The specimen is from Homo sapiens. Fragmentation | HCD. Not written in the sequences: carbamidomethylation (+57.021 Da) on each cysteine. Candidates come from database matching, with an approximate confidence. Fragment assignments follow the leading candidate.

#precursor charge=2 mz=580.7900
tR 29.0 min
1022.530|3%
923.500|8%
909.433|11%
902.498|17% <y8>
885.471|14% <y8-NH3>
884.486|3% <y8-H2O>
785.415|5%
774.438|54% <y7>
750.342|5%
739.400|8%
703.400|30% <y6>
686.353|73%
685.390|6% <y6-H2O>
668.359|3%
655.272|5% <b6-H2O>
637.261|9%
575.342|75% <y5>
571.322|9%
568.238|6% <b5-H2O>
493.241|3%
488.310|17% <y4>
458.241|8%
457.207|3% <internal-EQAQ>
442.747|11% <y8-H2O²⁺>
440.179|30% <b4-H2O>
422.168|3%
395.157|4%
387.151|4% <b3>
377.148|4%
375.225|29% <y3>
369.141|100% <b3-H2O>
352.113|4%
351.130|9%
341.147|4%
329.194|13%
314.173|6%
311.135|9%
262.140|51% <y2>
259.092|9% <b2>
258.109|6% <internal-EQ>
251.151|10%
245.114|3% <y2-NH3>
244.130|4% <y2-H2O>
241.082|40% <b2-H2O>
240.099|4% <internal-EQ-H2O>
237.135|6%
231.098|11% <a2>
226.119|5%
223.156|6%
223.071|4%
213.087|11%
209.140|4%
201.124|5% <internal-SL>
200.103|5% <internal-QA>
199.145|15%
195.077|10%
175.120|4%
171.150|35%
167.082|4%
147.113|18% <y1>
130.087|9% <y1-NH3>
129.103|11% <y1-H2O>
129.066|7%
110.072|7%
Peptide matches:
#1 EEQAQSLIDK (90%)
Modified residues: none
Monoisotopic mass: 1159.5721 Da
Error: -5.7 ppm
Bond coverage: 8 of 9
Organism: Homo sapiens
Measured neutral mass: 1159.565 Da